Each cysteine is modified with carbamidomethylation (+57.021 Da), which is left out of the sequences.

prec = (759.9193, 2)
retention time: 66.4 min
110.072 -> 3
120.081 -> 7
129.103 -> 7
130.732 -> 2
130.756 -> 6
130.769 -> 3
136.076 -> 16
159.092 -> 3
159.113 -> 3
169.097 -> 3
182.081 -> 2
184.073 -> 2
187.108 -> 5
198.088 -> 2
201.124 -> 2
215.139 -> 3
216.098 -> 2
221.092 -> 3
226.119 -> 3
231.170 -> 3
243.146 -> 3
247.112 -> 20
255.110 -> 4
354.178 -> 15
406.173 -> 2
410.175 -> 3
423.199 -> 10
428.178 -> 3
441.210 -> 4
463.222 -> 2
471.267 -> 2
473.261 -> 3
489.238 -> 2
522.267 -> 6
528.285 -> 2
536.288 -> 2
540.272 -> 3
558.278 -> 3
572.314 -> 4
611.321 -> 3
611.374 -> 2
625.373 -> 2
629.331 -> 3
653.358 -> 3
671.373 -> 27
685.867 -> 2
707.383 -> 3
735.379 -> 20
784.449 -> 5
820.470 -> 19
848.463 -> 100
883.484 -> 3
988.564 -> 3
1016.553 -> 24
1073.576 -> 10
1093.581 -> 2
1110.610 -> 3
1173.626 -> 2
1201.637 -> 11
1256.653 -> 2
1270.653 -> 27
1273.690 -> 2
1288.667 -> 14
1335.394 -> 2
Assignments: imm(Y) 136.076 | int(SV-CO) 159.113 | int(PA) 169.097 | int(SV) 187.108 | int(QS-H2O) 198.088 | int(IT) 215.139 | int(QS) 216.098 | int(PAG) 226.119 | y2 231.170 | int(PAGQ) 354.178 | int(PAGQS) 441.210 | b4 471.267 | b8++ 473.261 | b10-H2O++ 528.285 | b5 572.314 | y7-H2O 653.358 | y7 671.373 | a6 707.383 | b6 735.379 | y8 784.449 | a7 820.470 | b7 848.463 | a9 988.564 | b9 1016.553 | b10 1073.576 | b11 1201.637 | b12-H2O 1270.653 | b12 1288.667
Peptide call: SRNITYLPAGQSVL, 99%
PTMs: none; Chemical formula: C67H111N19O21; Monoisotopic mass: 1517.8202 Da; Error: +2.5 ppm; Explained intensity: 72%; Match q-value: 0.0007; Organism: Homo sapiens

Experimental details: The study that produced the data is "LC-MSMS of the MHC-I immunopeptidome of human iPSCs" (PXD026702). Taxonomy: Homo sapiens. Recorded for this sample: strain: Fibro-iPSC; material: cells; treatment: untreated; extract: MHC class I immunoprecipitation (W6/32). The peptides went into the measurement without being digested by a protease. MS used: Q Exactive HF.